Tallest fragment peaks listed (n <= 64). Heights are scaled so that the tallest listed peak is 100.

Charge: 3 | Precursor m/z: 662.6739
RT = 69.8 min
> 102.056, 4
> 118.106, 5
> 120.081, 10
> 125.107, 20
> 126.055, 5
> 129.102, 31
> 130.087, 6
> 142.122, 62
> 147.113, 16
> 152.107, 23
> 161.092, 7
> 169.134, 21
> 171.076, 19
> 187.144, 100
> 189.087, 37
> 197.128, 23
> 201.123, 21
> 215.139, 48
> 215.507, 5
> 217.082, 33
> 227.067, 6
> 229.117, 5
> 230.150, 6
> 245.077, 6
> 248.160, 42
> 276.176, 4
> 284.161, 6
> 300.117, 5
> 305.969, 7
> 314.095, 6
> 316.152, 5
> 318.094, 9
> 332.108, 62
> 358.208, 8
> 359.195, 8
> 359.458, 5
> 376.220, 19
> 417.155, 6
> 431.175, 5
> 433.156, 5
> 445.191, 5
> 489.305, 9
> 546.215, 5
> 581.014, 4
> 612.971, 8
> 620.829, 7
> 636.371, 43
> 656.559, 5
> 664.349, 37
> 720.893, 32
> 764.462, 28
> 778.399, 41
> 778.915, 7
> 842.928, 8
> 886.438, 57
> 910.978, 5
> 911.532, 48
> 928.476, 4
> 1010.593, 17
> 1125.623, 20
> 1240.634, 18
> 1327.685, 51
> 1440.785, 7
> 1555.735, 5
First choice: LTSEDLSDDVFKFLQTK - 0.99
Bonds covered: 15 of 16
Species: Homo sapiens
Neutral mass: 1985.000 Da
Peak assignments:
* 187.144 = a2
* 332.108 = int(SED)
* 886.438 = y15 2+
* 1327.685 = y11
* 911.532 = y7
* 215.139 = b2
* 636.371 = y5
* 248.160 = y2
* 778.399 = y13 2+
* 664.349 = y11 2+
* 189.087 = int(TS)
* 217.082 = int(SE)
* 720.893 = y12 2+
* 129.102 = y1-H2O
* 764.462 = y6
* 197.128 = b2-H2O
* 201.123 = int(LS)
* 1125.623 = y9
* 376.220 = y3
* 171.076 = int(TS-H2O)
* 1240.634 = y10
* 1010.593 = y8
* 147.113 = y1
* 120.081 = imm(F)
* 318.094 = int(SDD)
* 489.305 = y4
* 842.928 = y14 2+
* 358.208 = y3-H2O
* 359.195 = y3-NH3
* 620.829 = y10 2+
* 1440.785 = y12
* 161.092 = int(TS-CO)
* 245.077 = int(ED)
* 130.087 = y1-NH3
* 284.161 = b3-H2O
* 314.095 = int(SED-H2O)
* 230.150 = y2-H2O
* 227.067 = int(ED-H2O)
* 433.156 = int(TSED)
* 316.152 = int(DLS)
* 229.117 = int(DL)
* 445.191 = int(SEDL)
* 431.175 = int(DLSD)
* 102.056 = imm(E)

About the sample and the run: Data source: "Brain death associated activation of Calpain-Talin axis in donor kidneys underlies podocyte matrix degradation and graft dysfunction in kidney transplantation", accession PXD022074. Material from Homo sapiens was analysed. Sample details: run type: fraction series; material: kidney cortex biopsy, pooled; fraction: gel slice 08. Digestion was done with trypsin. Spectra from Q Exactive HF.